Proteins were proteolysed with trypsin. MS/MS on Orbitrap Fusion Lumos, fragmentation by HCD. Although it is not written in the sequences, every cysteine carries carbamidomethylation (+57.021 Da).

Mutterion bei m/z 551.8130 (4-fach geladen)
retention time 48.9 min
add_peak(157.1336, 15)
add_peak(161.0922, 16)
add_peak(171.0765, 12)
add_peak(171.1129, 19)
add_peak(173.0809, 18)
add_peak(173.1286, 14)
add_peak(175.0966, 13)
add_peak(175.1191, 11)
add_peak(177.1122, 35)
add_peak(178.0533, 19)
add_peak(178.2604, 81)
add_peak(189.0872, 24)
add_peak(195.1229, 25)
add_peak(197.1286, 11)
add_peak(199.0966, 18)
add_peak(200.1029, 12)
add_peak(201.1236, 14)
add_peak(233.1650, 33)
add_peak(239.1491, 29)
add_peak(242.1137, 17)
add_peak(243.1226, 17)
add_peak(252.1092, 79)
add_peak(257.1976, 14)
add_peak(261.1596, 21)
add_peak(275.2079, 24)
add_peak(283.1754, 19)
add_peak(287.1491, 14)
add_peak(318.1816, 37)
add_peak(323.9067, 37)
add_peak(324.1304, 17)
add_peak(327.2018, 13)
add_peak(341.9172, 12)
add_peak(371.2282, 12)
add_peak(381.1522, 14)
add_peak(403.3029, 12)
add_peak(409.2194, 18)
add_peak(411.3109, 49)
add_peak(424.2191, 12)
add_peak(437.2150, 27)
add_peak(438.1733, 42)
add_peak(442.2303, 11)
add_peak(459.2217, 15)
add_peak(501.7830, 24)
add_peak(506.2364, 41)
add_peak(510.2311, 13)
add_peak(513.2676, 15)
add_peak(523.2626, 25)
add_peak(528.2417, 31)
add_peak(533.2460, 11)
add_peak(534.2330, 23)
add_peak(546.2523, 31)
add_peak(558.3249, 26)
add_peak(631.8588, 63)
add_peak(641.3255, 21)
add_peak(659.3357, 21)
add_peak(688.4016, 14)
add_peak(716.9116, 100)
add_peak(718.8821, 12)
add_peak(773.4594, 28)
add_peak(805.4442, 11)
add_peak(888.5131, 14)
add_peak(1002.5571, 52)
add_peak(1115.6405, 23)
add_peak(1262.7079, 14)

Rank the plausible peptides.
TSAAQSLIGLFLNDQELKKK
How sure: 99%

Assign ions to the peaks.
716.91 y12++ | 631.86 y10++ | 1002.56 y8 | 318.18 int. GLF | 528.24 b6-H2O | 546.25 b6 | 773.46 y13++ | 558.32 y9++ | 189.09 b2 | 275.21 y2 | 501.78 y8++ | 1115.64 y9 | 641.33 b7-H2O | 659.34 b7 | 242.11 b3-H2O | 161.09 a2 | 459.22 b5 | 688.40 y11++ | 257.20 y2-H2O | 1262.71 y10 | 888.51 y7 | 403.30 y3 | 371.23 int. ELK | 171.08 b2-H2O

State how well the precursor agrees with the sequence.
The calculated m/z comes out at 551.8126, for an error of +0.8 ppm.

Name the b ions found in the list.
b2, b5, b6 and b7.

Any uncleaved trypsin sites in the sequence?
2 missed: after K18 and K19.